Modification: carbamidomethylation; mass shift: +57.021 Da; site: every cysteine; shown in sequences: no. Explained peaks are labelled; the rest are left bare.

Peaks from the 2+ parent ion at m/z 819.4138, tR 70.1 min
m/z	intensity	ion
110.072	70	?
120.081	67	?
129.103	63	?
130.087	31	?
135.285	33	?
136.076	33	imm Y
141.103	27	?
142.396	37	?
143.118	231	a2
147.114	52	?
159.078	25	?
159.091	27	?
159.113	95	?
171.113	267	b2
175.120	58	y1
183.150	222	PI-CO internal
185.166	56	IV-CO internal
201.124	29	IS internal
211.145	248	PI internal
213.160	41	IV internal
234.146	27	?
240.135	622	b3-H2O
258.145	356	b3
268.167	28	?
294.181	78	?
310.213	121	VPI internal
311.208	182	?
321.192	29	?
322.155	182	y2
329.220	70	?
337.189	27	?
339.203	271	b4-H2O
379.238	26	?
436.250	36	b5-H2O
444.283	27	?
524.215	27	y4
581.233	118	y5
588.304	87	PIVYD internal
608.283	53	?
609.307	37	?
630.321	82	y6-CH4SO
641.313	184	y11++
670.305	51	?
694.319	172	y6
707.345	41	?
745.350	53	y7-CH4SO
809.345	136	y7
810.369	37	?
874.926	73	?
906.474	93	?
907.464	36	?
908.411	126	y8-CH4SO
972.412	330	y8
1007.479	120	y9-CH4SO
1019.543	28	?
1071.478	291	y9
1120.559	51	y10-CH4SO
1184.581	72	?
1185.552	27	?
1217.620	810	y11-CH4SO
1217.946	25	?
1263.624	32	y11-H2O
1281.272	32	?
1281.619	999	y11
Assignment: GISVPIVYDIGSDM[Oxidation]R 99%
Molecular formula: C71H116N18O24S; Calculated monoisotopic mass: 1636.8131 Da; Explained intensity: 80%; Bond coverage: 11 of 14; From protein: Intelectin-1 isoform X1 (itln1, A0AC58JFF1); Protein's organism: Danio rerio; Measured neutral mass: 1636.813 Da

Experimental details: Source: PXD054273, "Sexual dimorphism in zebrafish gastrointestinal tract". The sample material stems from Danio rerio. Sample conditions: material: gastrointestinal tract. Digestion: trypsin. These are HCD spectra acquired on Q Exactive HF.